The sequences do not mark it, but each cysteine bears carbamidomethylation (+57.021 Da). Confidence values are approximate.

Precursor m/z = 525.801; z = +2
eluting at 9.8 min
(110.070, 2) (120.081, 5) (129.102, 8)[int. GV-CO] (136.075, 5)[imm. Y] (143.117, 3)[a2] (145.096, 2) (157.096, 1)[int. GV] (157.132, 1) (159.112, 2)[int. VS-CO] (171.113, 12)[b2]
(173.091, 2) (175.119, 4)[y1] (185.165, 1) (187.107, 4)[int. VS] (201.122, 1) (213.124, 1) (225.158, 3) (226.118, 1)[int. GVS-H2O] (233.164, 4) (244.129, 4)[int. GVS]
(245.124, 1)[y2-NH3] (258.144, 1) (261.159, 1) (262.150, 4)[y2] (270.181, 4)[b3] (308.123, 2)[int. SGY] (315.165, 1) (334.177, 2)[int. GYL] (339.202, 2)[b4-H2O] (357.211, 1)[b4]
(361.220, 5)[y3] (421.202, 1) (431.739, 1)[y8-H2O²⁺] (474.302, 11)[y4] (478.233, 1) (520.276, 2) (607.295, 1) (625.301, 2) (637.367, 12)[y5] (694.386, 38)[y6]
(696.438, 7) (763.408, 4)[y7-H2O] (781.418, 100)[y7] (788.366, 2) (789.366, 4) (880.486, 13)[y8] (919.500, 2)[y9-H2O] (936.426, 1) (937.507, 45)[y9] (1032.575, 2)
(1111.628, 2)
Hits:
1) LGVSGYLVSR: confident
Mods: none | Theoretical neutral mass: 1049.5869 Da | Intensity explained: 84% | Cleavages seen: 9 of 9 | Measured neutral mass: 1049.587 Da | Residues the ladder does not order: none

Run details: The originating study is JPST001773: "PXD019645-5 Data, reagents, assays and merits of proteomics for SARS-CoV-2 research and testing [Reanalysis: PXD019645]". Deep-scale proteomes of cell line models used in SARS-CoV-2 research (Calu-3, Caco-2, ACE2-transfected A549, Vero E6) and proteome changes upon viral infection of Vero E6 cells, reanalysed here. The digesting enzyme was trypsin. Tandem mass spectra were obtained on Orbitrap Fusion Lumos.